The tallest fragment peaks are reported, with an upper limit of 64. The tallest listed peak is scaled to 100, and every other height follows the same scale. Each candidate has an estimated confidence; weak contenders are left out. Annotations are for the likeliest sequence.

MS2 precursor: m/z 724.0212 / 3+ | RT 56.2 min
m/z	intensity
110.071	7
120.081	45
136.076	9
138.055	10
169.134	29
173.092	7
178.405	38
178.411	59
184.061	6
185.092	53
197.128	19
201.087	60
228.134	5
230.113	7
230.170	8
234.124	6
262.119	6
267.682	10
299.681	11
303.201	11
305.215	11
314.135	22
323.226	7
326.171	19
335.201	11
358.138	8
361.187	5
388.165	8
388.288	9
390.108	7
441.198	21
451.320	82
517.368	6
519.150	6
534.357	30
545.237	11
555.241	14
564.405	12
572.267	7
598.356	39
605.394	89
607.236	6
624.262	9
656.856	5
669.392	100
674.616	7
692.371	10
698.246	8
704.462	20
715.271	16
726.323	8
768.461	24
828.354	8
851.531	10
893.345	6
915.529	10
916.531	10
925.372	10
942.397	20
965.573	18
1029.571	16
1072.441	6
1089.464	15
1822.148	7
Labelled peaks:
- y1, 451.320
- y2, 598.356
- y2 2+, 299.681
- y3, 669.392
- y3 2+, 335.201
- y4, 768.461
- y5, 915.529
- y6, 1029.571
- b2, 185.092
- b3, 314.135
- y2-CH4SO, 534.357
- y2-CH4SO 2+, 267.682
- y3-CH4SO, 605.394
- y3-CH4SO 2+, 303.201
- y4-CH4SO, 704.462
- y5-CH4SO, 851.531
- y6-CH4SO, 965.573
- internal EPV, 326.171
- internal NFV, 361.187
- internal NC(cam)I, 388.165
- internal DNC(cam), 390.108
- internal PVED, 441.198
- internal EDNC(cam), 519.150
- internal PVEDN, 555.241
- internal PVEDNC(cam), 715.271
- imm(F), 120.081
- tag ion, 305.215
- y5 isotope, 916.531
Peptide matches:
1) (ac)-AAEPVEDNC(cam)INFVAM(ox)K(tmtpro)	high
PTMs: acetylation on the N-terminus, carbamidomethylation on C9, oxidation on M15 and a TMTpro tag on K16; Share of listed intensity explained: 61%; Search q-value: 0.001; Protein match: Interleukin-18 (IL18, Q14116); Taxon: Homo sapiens

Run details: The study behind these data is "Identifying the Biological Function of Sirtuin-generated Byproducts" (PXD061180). Sample: Homo sapiens. Sample conditions: strain: HCT116; material: cell lysate; extract: soluble fraction after 48-58 °C heat gradient; multiplexed treatments: water control, O-acetyl-ADP-ribose, ADP-ribose, nicotinamide, NAD, AMP (1 mM each). Proteins were cut into peptides with trypsin. Mass spectrometer Orbitrap Fusion Lumos, fragmentation HCD.